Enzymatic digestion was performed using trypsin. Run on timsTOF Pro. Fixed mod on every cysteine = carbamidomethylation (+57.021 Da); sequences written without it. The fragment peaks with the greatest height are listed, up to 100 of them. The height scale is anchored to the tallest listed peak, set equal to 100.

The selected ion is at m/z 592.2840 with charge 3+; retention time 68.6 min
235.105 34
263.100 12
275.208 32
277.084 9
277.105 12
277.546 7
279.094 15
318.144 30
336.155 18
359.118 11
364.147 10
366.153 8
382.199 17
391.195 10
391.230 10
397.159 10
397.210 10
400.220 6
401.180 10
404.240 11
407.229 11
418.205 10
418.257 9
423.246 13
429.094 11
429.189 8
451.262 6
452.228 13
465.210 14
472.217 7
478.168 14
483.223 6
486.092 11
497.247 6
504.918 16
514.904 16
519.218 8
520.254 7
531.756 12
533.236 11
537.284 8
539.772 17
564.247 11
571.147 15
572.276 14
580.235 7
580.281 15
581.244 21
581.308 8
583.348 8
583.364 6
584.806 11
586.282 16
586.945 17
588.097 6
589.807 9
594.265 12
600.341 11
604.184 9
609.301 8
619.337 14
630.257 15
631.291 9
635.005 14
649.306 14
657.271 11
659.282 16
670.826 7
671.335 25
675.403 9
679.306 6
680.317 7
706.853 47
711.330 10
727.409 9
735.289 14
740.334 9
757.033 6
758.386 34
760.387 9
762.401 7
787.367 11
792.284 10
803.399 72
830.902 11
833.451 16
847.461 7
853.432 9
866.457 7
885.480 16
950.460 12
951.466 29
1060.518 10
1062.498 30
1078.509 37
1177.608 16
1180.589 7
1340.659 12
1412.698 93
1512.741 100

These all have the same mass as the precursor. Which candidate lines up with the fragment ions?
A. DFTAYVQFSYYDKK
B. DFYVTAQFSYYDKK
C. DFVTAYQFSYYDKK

Candidate A.

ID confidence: 99%
Annotated peaks: {"y12": 1512.741, "y6": 803.399, "y8": 1078.509, "a2": 235.105, "y2": 275.208, "a3": 336.155, "y8^2+": 539.772, "y9": 1177.608, "parent-18^3+": 586.282, "y12^3+": 504.918, "y9-18^2+": 580.281, "y7": 950.460, "b2": 263.100, "y10": 1340.659, "int YVQ": 391.195, "y8-18": 1060.518, "b3": 364.147, "b5-18": 580.235, "y10^2+": 670.826, "b6-18": 679.306, "int FTAY": 483.223}